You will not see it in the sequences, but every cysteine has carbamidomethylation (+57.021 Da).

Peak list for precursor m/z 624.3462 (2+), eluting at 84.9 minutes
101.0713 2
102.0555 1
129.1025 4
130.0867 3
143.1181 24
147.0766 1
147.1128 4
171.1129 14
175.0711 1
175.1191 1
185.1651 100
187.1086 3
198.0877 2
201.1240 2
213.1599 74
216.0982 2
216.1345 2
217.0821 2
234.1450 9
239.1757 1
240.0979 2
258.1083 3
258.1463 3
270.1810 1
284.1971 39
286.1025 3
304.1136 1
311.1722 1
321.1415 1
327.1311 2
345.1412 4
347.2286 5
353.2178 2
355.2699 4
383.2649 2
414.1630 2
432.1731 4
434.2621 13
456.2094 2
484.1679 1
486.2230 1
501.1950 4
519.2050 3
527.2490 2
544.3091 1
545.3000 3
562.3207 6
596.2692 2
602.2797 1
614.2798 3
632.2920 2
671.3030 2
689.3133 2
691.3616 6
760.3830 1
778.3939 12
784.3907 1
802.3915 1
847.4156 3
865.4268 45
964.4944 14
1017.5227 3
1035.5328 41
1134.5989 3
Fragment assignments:
101.0713,imm Q
102.0555,imm E
129.1025,y1-H2O+
130.0867,y1-NH3+
143.1181,VA-CO internal
147.0766,SS-CO internal
147.1128,y1+
171.1129,VA internal
175.0711,SS internal
185.1651,a2+
187.1086,VS internal
198.0877,QS-H2O internal
201.1240,SL internal
213.1599,b2+
216.0982,QS internal
216.1345,y2-H2O+
217.0821,SE internal
234.1450,y2+
240.0979,EQ-H2O internal
258.1083,EQ internal
258.1463,AVS internal
270.1810,VAV internal
284.1971,b3+
286.1025,SSE-H2O internal
304.1136,SSE internal
327.1311,SEQ-H2O internal
345.1412,SEQ internal
347.2286,y3+
355.2699,a4+
383.2649,b4+
432.1731,SSEQ internal
434.2621,y4+
544.3091,y5-H2O+
562.3207,y5+
691.3616,y6+
760.3830,y7-H2O+
778.3939,y7+
847.4156,y8-H2O+
865.4268,y8+
964.4944,y9+
1017.5227,y10-H2O+
1035.5328,y10+
1134.5989,y11+
Proposed peptide: LVAVSSEQSLSK
Est. probability: 0.99
Modified residues: none
Molecular formula: C53H94N14O20
Theoretical neutral mass: 1246.6769 Da
Precursor mass error: +0.8 ppm
Bond coverage: 11 of 11
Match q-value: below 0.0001
Species: Bordetella bronchiseptica
Order taken from the database: none

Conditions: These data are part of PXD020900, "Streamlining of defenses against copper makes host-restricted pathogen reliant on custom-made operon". The sample originates from Bordetella bronchiseptica. The sample: material: cells; medium: Stainer-Scholte medium. Digestion was done with trypsin. Data were collected on Q Exactive.